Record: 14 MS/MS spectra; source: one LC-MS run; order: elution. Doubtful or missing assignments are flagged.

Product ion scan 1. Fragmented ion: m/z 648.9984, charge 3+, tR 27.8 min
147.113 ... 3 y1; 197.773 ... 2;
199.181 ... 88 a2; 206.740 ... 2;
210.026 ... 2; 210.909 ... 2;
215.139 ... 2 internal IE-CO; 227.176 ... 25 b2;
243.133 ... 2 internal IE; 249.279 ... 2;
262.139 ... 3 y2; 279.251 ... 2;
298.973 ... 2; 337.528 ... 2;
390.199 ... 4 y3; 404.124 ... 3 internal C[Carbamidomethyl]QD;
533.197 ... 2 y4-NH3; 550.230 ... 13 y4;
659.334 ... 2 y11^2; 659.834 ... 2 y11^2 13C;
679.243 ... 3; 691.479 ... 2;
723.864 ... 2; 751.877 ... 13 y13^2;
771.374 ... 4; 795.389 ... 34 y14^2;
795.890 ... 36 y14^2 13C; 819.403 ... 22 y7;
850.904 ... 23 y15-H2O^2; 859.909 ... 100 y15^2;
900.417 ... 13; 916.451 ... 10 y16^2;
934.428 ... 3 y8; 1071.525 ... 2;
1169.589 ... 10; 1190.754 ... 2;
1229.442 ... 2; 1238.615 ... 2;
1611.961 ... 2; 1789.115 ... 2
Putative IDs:
1) LIESGQVQRN[Deamidated]GLVC[Carbamidomethyl]QDK (0.98)
Chemical formula: C80H137N25O29S
Calculated monoisotopic mass: 1943.9735 Da
Protein match: Uncharacterized RNA pseudouridine synthase slr1629 (slr1629, P74346)
Position in protein: 53-69
Order not fixed by the main ion series: G5-Q6, V7-R9, G11-V13

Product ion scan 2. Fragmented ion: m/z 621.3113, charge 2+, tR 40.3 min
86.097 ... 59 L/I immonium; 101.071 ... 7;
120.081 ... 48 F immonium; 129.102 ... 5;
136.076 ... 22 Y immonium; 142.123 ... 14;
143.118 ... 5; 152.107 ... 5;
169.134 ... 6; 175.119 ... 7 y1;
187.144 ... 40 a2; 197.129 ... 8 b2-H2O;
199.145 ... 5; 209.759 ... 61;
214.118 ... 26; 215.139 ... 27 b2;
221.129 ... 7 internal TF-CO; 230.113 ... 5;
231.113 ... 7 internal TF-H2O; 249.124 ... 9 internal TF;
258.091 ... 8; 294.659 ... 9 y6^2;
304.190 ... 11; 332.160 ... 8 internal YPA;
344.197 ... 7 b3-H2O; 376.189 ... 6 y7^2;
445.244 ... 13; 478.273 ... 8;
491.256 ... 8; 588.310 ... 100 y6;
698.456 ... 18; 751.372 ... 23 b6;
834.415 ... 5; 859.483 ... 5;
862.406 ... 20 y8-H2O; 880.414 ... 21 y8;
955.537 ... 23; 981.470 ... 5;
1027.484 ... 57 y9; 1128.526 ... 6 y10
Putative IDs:
1) LTFT[Formyl]YPASTGR (0.90)
Chemical formula: C56H84N14O18
Calculated monoisotopic mass: 1240.6088 Da
Protein match: Rehydrin (slr1198, P73348)
Position in protein: 135-145
Order not fixed by the main ion series: A7-G10

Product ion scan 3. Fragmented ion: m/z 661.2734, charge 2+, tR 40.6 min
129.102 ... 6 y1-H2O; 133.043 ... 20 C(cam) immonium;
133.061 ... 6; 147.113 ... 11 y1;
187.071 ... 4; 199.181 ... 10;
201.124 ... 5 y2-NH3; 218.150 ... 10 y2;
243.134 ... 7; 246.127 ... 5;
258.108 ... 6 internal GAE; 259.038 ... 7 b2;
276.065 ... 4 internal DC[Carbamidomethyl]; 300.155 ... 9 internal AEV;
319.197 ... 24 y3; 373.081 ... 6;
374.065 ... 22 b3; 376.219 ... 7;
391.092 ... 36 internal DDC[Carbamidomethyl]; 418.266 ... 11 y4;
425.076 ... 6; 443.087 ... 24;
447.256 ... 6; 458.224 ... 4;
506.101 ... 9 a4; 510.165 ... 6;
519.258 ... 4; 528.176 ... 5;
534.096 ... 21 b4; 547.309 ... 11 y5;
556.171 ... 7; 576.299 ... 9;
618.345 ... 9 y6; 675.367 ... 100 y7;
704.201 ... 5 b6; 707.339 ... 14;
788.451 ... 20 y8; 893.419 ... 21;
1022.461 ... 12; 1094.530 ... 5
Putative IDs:
1) C[Pyro-carbamidomethyl]DDC[Carbamidomethyl]IGAEVTAK (0.75)

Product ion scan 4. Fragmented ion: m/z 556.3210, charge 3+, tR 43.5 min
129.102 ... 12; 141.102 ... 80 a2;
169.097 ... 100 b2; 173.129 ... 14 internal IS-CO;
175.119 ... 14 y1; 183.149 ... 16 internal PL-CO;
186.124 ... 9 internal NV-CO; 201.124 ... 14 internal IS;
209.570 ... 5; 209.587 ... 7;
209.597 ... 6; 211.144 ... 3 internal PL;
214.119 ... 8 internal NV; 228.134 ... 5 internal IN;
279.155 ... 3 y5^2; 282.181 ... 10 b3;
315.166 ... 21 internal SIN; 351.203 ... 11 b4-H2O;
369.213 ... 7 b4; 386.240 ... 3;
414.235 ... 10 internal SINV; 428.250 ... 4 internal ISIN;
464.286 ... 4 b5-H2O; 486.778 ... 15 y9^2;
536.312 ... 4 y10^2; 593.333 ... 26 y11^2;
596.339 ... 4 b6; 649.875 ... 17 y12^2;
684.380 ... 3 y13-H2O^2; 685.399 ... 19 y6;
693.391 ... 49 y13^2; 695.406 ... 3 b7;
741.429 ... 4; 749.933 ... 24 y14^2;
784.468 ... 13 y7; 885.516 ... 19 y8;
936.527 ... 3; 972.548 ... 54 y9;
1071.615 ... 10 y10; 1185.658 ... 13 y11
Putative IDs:
1) [Delta:H(2)C(2)]-AAISINVSTVKPLGDR (0.85)
Calculated monoisotopic mass: 1665.9414 Da
Protein match: Co-chaperonin GroES (groES, Q05971)
Position in protein: 2-17
Order not fixed by the main ion series: A1-A2, P12-D15

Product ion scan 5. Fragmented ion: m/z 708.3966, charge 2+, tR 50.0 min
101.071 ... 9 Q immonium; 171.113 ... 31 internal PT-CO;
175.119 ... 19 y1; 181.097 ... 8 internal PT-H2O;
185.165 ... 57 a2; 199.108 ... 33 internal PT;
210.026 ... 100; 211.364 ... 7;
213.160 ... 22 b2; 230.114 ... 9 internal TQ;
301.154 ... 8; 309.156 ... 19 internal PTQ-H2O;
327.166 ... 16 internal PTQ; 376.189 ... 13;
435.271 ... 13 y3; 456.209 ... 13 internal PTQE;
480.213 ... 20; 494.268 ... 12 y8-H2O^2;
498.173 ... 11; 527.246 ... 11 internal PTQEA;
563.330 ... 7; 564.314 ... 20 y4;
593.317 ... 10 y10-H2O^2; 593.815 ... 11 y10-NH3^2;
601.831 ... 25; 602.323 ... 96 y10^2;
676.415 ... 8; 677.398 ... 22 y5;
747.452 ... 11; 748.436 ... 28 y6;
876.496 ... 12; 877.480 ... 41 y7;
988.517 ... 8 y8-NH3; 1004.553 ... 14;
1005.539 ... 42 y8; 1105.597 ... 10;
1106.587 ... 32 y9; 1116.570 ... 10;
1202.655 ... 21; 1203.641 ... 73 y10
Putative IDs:
1) IVPTQEAIQ[Deamidated]FIR (0.95)
Chemical formula: C65H106N16O19
Calculated monoisotopic mass: 1414.7820 Da
Protein match: Slr0924 protein (slr0924, Q55386)
Position in protein: 267-278
Order not fixed by the main ion series: I1-V2, F10-I11

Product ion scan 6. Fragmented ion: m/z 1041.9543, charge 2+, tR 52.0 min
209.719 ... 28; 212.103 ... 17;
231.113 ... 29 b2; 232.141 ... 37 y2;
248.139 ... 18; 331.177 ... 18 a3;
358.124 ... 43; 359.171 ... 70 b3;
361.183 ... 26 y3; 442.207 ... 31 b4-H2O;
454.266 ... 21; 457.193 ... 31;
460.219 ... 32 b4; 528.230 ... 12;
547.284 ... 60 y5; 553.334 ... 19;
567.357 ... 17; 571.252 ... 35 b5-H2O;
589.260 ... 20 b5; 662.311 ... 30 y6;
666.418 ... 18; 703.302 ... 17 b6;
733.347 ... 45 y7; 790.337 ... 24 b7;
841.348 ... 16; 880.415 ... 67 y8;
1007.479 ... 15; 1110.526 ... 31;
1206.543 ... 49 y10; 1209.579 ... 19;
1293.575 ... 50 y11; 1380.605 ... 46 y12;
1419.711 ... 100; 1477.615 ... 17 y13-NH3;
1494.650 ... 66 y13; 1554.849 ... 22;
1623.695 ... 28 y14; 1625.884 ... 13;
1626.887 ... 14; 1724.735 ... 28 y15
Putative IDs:
1) [Delta:H(2)C(2)]-FGQTENSSYYFADSVEGR (0.85)
Calculated monoisotopic mass: 2081.8967 Da
Protein match: Glutamine synthetase (glnA, P77961)
Position in protein: 143-160
Order not fixed by the main ion series: F1-G2, S14-V15, G17-R18

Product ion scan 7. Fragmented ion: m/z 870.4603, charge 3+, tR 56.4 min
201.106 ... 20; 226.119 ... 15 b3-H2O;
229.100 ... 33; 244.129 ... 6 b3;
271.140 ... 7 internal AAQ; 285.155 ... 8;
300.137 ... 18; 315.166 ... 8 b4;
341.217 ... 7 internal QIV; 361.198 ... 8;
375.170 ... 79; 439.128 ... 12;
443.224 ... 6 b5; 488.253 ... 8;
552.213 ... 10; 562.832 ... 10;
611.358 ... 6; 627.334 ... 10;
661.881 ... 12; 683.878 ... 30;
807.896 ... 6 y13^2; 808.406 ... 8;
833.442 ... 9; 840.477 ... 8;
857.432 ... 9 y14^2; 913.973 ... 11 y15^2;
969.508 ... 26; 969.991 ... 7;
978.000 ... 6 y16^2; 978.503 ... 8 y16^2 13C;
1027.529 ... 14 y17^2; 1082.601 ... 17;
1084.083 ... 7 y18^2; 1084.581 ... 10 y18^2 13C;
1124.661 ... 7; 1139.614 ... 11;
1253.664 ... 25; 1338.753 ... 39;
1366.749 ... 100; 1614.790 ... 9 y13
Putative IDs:
1) ATAAQIVQLVN[Deamidated]QNQAHLQEYLQK (0.40)
2) ATAAQIVQLVNQN[Deamidated]QAHLQEYLQK (0.30)
3) ATAAQIVQLVNQNQ[Deamidated]AHLQEYLQK (0.05)
4) ATAAQIVQLVNQ[Deamidated]NQAHLQEYLQK (0.05)
The site of the modification is ambiguous.
Protein match: Slr0151 protein (slr0151, P74450)
Position in protein: 81-103

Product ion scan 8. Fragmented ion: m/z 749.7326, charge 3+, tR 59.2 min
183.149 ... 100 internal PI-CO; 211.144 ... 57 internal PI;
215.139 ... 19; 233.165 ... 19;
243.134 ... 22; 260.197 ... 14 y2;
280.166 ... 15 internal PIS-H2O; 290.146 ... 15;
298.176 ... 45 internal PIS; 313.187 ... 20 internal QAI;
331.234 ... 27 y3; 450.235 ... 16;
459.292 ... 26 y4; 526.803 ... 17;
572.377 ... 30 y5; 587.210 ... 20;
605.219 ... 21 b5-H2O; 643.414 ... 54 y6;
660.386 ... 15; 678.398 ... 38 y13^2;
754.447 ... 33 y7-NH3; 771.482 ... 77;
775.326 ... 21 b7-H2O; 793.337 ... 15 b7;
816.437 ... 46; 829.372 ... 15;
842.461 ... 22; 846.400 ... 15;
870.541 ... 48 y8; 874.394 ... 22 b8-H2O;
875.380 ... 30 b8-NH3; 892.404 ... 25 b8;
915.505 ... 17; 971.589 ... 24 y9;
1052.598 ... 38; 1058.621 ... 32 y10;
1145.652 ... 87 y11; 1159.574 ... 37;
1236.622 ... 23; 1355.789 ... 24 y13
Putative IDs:
1) ETYNS[Formyl]LGVPISSTVQAIQAIK (0.50)
2) ET[Formyl]YNSLGVPISSTVQAIQAIK (0.30)
The site of the modification is ambiguous.

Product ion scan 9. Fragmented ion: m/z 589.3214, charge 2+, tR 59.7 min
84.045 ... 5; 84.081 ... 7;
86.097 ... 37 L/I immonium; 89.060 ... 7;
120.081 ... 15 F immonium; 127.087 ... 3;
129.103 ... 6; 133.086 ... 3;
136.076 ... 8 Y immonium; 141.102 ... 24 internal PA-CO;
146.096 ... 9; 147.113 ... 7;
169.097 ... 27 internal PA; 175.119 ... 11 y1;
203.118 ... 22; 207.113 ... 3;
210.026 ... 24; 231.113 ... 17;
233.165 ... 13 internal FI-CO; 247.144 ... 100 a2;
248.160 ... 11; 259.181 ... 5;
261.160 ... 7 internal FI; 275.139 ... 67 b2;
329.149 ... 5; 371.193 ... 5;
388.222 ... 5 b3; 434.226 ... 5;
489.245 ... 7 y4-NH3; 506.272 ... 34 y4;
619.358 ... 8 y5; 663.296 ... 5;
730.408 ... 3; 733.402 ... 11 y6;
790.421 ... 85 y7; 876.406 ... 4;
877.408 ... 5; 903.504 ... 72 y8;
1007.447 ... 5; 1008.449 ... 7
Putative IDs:
1) [Delta:H(2)C(2)]-TFIGNLPAYR (0.70)

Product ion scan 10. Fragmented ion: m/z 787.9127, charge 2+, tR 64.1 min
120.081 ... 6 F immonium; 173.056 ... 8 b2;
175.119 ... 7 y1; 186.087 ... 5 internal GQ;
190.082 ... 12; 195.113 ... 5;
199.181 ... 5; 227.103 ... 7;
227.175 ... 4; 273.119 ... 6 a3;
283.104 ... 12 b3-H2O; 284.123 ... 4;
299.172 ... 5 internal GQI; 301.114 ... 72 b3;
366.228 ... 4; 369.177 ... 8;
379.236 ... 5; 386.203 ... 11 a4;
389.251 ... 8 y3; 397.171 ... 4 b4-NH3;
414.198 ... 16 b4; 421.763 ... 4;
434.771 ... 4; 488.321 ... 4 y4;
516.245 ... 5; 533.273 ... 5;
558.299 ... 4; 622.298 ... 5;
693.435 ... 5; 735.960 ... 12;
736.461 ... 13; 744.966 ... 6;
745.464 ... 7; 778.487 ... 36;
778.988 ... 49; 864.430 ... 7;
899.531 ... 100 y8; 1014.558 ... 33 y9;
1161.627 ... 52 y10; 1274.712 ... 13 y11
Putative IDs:
1) N[Deamidated]GQIFDPSNLVTLR (0.95)
Chemical formula: C69H111N19O23
Calculated monoisotopic mass: 1573.8100 Da
Protein match: PilJ protein (pilJ, P73173)
Position in protein: 338-351
Order not fixed by the main ion series: N1-G2, P7-L10, T12-L13

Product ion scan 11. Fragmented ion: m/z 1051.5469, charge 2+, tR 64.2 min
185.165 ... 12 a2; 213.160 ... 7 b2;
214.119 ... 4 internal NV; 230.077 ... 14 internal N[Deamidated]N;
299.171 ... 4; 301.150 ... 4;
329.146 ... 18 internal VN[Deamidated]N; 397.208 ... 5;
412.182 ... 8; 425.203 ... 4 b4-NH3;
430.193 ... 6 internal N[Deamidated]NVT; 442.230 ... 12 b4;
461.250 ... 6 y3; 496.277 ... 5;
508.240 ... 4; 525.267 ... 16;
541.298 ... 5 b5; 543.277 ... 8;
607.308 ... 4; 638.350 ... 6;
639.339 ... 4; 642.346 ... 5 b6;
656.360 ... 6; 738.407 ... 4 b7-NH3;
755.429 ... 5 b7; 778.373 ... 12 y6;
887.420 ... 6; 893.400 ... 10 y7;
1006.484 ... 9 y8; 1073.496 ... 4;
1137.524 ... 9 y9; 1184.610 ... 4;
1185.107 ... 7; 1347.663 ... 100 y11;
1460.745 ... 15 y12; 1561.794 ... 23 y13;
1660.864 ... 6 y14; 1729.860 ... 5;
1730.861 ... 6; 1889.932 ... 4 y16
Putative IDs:
1) LVN[Deamidated]NVTLPLMLDSTEWQK (0.50)
2) LVNN[Deamidated]VTLPLMLDSTEWQK (0.45)
The site of the modification is ambiguous.
Protein match: Methionine synthase (metH, Q55786)
Position in protein: 404-421

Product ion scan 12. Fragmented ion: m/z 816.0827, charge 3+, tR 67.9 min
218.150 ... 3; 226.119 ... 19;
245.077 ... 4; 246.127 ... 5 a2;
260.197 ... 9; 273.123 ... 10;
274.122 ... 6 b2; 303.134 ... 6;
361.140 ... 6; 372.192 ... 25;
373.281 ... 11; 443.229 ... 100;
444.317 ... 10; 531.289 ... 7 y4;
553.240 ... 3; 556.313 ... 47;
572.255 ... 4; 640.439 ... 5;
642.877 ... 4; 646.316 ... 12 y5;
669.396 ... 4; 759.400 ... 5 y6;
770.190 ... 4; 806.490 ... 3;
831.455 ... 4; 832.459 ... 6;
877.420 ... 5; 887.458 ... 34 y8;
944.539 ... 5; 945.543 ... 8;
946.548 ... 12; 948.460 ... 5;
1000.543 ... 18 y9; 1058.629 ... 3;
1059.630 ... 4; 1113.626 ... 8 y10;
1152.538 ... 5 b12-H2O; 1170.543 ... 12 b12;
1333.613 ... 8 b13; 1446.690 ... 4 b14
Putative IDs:
1) C[Carbamidomethyl]LVAGGTGPLDEYLIAGIDEINR (0.90)
Chemical formula: C106H172N28O36S
Calculated monoisotopic mass: 2445.2210 Da
Protein match: C-phycocyanin alpha subunit (cpcA, Q54715)
Position in protein: 98-120
Specificity: one end was not made by the enzyme
Order not fixed by the main ion series: C1-L2, V3-E12, A16-G17, E20-R23

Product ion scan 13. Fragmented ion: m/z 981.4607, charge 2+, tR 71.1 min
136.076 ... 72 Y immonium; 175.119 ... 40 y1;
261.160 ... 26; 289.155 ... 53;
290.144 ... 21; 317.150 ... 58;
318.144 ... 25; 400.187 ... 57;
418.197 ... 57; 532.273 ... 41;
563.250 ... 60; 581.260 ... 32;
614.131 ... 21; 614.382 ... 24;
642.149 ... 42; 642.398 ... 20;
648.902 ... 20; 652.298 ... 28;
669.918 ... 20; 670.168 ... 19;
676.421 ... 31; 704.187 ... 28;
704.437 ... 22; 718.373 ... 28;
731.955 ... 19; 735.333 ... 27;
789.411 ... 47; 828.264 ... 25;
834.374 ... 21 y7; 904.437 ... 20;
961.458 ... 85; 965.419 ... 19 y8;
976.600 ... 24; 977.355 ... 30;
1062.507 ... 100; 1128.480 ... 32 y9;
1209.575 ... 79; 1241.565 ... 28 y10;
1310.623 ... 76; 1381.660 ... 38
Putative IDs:
1) FGLEC[Carbamidomethyl]IIYMGVQDMER at M+1 (0.80)

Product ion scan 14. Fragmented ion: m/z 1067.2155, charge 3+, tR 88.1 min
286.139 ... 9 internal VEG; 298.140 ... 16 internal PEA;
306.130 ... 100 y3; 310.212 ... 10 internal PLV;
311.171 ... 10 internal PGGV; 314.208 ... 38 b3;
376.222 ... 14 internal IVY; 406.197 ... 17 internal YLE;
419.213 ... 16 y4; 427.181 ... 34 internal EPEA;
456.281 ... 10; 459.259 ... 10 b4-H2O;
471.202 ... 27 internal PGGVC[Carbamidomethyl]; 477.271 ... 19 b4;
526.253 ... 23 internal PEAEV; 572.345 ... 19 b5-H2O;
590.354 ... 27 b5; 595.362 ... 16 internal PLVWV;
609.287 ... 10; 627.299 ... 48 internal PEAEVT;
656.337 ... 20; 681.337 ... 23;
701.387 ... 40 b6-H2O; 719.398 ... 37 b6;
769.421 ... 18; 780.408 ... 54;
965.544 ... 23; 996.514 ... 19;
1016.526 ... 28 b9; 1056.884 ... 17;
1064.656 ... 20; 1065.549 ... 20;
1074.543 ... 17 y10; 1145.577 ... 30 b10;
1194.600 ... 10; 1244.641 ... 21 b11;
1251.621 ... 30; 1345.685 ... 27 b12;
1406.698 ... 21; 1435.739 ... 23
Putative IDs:
1) TIVYLEPEAEVTPGGVC[Carbamidomethyl]PLVWVEGLAITGE at M+1 (0.90)
Chemical formula: C146H228N32O46S
Calculated monoisotopic mass: 3197.6206 Da
Protein match: Sll0887 protein (sll0887, Q55361)
Position in protein: 417-446
Order not fixed by the main ion series: T1-V3, P7-A9, P13-V20, W21-A26, T28-E30

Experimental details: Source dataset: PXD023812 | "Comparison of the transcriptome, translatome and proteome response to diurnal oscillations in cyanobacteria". The sample derives from Synechocystis sp. PCC 6803 substr. GT-I. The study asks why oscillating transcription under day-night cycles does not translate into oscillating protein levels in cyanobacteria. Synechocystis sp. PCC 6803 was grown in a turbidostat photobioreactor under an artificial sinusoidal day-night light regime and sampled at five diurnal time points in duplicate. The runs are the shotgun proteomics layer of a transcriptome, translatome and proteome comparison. Conditions of this sample: strain: PCC 6803 substrain GT-I; material: cells; medium: BG-11; setting: turbidostat photobioreactor, artificial day-night light regime, 7% CO2. Protease: trypsin. Fragmentation by HCD; spectra measured on Q Exactive HF.